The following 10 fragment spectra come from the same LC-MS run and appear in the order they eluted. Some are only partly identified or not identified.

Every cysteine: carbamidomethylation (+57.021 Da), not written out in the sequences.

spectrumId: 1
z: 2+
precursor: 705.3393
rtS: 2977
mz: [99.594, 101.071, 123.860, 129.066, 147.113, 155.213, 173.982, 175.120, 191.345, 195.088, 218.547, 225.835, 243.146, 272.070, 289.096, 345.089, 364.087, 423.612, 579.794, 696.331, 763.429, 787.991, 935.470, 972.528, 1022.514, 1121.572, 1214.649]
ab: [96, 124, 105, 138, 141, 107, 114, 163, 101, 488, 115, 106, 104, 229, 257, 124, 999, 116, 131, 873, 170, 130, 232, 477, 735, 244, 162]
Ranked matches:
#1 QCVSGDSSTVTLR | 0.90
Error: +1.7 ppm; From protein: Probable cysteine--tRNA ligase, mitochondrial (Cars2, Q8BYM8)
Annotated peaks:
  696.33 precursor-18^2
  1022.51 y10
  289.10 b2
  1121.57 y11
  935.47 y9
  272.07 b2-17
  763.43 y7
  175.12 y1
  101.07 a1

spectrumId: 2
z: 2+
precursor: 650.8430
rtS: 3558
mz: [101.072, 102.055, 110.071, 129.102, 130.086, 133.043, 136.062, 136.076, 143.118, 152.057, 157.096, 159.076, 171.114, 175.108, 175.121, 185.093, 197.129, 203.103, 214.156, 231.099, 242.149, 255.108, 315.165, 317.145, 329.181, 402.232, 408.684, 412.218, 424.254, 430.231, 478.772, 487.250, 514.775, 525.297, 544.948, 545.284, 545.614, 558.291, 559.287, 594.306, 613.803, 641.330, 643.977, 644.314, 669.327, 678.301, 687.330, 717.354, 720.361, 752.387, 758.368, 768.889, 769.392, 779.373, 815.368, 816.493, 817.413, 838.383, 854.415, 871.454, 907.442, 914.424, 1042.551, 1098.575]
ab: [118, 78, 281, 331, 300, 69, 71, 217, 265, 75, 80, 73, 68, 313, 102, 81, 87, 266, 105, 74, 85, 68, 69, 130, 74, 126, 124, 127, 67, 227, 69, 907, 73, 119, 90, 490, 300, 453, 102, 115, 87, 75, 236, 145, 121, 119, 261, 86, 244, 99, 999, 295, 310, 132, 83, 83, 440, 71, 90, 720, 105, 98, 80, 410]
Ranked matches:
#1 TTGGLLAEAPNEK | 0.99
Error: +3.4 ppm; From protein: Ribosome biogenesis protein NOP53 (Nop53, Q8BK35)
Annotated peaks:
  758.37 y7
  487.25 y4
  871.45 y8
  558.29 y5
  1098.58 y11
  129.10 y1-18
  175.11 a2
  130.09 y1-17
  203.10 b2
  143.12 int. GL-28
  687.33 y6
  430.23 b5
  317.15 b4
  412.22 b5-18
  402.23 a5
  669.33 y6-18
  525.30 b6-18
  854.42 y8-17
  185.09 b2-18
  102.06 immonium E
  329.18 int. TGGL
  159.08 int. TG
  171.11 int. GL

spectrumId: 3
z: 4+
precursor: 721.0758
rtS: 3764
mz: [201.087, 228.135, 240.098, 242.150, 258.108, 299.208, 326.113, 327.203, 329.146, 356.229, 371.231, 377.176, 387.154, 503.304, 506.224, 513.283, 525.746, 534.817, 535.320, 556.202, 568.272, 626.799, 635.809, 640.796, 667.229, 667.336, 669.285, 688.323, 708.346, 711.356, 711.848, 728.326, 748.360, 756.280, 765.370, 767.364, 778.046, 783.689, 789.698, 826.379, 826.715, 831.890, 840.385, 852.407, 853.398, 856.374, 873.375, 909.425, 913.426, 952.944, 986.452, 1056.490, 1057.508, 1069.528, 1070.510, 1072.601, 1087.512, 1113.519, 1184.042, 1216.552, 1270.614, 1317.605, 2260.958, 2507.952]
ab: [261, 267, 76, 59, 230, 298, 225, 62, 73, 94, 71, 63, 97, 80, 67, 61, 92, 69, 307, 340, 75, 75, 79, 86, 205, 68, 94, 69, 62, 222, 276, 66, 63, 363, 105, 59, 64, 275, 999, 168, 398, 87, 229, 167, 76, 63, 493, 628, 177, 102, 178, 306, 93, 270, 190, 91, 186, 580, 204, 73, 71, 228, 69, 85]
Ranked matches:
#1 GEAEQPGGGGHGPAPQHTETLGFYESDR | 0.90
Error: +1.4 ppm; From protein: Transmembrane anterior posterior transformation protein 1 (Tapt1, Q4VBD2)
Annotated peaks:
  789.70 y23^3
  873.38 y7
  258.11 b3
  840.39 y14^2
  1317.61 y11
  1184.04 y23^2
  1087.51 y9
  986.45 y8
  952.94 y17^2
  387.15 b4
  669.29 b7
  240.10 b3-18
  1216.55 y10
  329.15 int. AEQ
  506.22 y4
  377.18 y3

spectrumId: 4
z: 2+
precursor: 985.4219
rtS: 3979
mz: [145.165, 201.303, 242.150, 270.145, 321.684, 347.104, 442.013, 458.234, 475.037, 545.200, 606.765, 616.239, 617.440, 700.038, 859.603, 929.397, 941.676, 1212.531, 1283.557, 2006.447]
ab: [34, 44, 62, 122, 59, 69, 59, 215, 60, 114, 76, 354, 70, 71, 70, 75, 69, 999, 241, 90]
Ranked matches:
#1 (+42.01)-AGVCDAAAPGEGGGGGADGPER | 0.90
Error: +3.1 ppm; From protein: Transmembrane anterior posterior transformation protein 1 (Tapt1, Q4VBD2)
Annotated peaks:
  1212.53 y14
  616.24 b6
  1283.56 y15
  458.23 y4
  270.15 b3
  545.20 b5
  606.77 y14^2
  929.40 y11
  347.10 int. CDA
  242.15 a3

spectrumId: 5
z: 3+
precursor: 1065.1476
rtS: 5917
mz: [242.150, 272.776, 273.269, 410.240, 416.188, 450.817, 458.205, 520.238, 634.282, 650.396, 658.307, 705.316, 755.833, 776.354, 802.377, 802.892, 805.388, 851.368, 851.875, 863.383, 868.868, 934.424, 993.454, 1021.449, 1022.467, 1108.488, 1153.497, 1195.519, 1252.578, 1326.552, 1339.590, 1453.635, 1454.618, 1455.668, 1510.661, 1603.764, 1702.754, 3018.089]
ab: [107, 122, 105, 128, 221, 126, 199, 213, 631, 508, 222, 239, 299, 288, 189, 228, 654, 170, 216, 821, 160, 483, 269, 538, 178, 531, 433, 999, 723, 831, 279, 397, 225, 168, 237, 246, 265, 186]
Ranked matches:
#1 RGSDELFSTCVSNGPFIMSSSASAANGNDSK | 0.99
Error: +3.8 ppm; From protein: Polypyrimidine tract-binding protein 1 (Ptbp1, P17225)
Annotated peaks:
  1195.52 y13
  1326.55 y14
  863.38 y9
  1252.58 b11
  805.39 b7
  634.28 y6
  1021.45 y11
  1108.49 y12
  934.42 y10
  1153.50 b10
  1453.64 b13
  755.83 b14^2
  776.35 y8
  1339.59 b12
  993.45 b9
  705.32 y7
  1510.66 b14
  658.31 b6
  416.19 b4
  520.24 y5

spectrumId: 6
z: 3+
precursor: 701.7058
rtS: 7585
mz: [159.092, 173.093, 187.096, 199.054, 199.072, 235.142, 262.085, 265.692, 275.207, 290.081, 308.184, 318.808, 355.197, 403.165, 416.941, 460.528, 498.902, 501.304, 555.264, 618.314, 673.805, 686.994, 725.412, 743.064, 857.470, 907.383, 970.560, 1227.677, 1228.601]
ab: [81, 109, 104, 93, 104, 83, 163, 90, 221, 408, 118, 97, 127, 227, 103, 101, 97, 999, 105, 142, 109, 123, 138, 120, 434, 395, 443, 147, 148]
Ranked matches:
#1 CEILFEDLLLNEIPEKK | 0.90
Error: -0.7 ppm; From protein: Protein odr-4 homolog (Odr4, Q4PJX1)
Annotated peaks:
  501.30 y4
  970.56 y8
  857.47 y7
  290.08 b2
  907.38 b7
  403.17 b3
  275.21 y2
  262.09 a2
  725.41 y6-18
  355.20 int. PEK

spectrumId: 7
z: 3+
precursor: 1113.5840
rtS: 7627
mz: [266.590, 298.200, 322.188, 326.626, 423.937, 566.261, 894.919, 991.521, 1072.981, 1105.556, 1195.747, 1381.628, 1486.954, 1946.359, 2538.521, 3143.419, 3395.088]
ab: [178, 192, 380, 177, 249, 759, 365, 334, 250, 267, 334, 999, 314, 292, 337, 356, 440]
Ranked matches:
#1 FLKPLLIGELAPEEPSQDGAQNAQLIEDFR | 0.60
Annotated peaks:
  566.26 y4
  322.19 y2
  894.92 y16^2
  1195.75 b11
  991.52 y8
  1105.56 y9

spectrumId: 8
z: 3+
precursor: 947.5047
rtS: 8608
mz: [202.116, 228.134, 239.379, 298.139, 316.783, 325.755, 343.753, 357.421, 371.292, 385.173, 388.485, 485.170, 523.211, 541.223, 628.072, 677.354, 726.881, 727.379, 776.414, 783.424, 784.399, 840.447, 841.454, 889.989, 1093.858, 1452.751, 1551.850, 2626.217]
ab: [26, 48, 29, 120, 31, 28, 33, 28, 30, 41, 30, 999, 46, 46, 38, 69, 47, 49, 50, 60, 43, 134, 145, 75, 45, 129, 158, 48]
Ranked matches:
#1 VLEDALAAIGREDVVQVLSSPAESSSVV | 0.60
Annotated peaks:
  1551.85 b15
  840.45 b16^2
  1452.75 b14
  298.14 int. PAE
  889.99 b17^2
  677.35 b13^2
  783.42 b8
  776.41 b15^2
  727.38 b14^2 13C
  726.88 b14^2
  385.17 int. SPAE

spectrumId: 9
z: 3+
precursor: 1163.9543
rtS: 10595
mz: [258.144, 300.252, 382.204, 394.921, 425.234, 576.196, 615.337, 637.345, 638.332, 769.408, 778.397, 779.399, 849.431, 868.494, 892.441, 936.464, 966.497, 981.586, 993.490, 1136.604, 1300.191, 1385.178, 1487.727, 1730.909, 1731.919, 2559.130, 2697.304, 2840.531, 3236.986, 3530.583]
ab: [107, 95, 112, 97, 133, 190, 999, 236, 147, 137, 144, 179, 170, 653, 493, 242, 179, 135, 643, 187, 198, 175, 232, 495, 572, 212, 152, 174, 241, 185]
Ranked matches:
#1 YSTEVLQAPPGFLGSLVPVVVETLGSAYPELEK | 0.60
Annotated peaks:
  615.34 y5
  993.49 y9
  1731.92 y16 13C
  1730.91 y16
  892.44 b8
  936.46 y8
  849.43 y7
  778.40 y6
  258.14 y2-18

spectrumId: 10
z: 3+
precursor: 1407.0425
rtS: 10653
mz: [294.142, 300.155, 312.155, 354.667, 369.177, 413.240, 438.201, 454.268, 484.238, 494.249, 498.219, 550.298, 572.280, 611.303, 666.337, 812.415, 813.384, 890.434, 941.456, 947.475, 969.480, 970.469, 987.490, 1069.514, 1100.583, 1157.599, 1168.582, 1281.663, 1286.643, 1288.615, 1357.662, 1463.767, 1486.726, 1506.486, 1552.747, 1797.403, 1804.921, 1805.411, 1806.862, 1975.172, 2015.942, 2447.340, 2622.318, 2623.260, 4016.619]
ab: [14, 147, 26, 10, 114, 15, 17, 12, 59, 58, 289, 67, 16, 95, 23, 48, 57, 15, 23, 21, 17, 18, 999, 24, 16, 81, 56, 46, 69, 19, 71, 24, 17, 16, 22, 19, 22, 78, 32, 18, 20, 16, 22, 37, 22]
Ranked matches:
#1 (-17.03)-QSLGELPGTVESLQEQVLSLLSQDQAQAEGLPPQDFLDR | 0.90
Error: +2.1 ppm; From protein: Cytoskeleton-associated protein 4 (Ckap4, Q8BMK4)
Annotated peaks:
  987.49 y8
  498.22 b5
  300.16 int. LGE
  369.18 b4
  611.30 b6
  1157.60 y10
  1805.41 y33^2 13C
  1357.66 y12
  1286.64 y11
  550.30 y4
  484.24 int. PGTVE
  494.25 y8^2
  312.16 b3
  1804.92 y33^2
  947.48 b10-18
  970.47 y8-17
  969.48 y8-18
  438.20 int. PPQD
  1100.58 y9
  890.43 y7
  413.24 int. LGEL
  294.14 b3-18

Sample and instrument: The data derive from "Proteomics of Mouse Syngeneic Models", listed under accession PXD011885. The specimen is from Mus musculus. Lysis in 100 mM sodium carbonate; 20,000 g pellet as membrane fraction solubilised in RIPA; FASP digestion with trypsin/LysC; nano-LC C18 EASY-Spray column on Q Exactive, label-free (LFQ). Experimental condition: strain: EMT6; tumor type: breast cancer; extract: membrane-enriched fraction. Proteolysis was carried out with trypsin. The measurements used Q Exactive as the mass spectrometer and HCD for fragmentation.